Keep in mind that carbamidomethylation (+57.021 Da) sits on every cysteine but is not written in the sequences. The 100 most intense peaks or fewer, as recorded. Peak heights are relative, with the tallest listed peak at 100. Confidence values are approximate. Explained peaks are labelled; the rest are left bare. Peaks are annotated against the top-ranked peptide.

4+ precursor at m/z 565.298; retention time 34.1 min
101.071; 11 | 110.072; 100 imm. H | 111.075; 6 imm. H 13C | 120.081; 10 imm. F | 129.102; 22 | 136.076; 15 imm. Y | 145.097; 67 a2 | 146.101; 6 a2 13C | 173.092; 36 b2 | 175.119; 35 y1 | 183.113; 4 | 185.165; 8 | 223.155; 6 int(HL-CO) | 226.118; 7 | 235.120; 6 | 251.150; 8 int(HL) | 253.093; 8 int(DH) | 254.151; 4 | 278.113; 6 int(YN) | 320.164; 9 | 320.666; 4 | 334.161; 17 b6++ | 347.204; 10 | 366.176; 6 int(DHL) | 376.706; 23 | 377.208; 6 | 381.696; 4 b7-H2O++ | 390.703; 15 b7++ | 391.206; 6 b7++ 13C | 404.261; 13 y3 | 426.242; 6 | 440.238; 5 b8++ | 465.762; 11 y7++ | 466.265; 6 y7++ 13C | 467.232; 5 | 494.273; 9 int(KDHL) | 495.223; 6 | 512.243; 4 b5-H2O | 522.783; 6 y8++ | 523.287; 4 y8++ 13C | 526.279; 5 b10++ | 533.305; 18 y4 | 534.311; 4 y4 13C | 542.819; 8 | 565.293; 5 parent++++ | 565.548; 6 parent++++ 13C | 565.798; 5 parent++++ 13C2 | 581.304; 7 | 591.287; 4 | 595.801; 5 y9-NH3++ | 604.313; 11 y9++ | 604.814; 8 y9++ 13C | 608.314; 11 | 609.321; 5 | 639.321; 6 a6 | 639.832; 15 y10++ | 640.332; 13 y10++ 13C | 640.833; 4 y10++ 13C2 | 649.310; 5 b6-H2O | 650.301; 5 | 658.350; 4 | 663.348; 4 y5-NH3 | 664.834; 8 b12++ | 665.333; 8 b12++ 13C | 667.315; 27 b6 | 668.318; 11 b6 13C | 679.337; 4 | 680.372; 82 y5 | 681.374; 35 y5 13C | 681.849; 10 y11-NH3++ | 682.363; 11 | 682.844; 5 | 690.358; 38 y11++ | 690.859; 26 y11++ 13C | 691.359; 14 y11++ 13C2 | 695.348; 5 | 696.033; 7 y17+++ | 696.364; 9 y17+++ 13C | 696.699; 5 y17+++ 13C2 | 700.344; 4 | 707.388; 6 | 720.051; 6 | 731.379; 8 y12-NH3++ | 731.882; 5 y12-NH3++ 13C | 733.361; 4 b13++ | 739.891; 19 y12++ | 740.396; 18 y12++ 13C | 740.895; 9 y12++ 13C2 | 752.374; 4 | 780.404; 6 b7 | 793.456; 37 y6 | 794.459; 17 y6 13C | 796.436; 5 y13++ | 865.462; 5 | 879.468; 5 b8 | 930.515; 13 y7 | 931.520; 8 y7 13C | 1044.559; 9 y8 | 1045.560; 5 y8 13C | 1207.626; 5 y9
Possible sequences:
1. TANKDHLVTAYNHLFETKR (almost certain)
Mods: none; Bond coverage: 13 of 18; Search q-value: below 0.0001; From protein: Peptidyl-prolyl cis-trans isomerase FKBP3 (FKBP3, Q00688); Location: 53-71; Observed mass: 2257.163 Da

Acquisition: The sample comes from Homo sapiens. The study examines PRMT5, a symmetric arginine dimethyltransferase, and its interacting nuclear and mitochondrial proteins in human cells, and evaluates arginine methylation of these partners. Peptides were produced with trypsin as the protease. The instrument in this experiment was Orbitrap Exploris 240; ions were fragmented by HCD.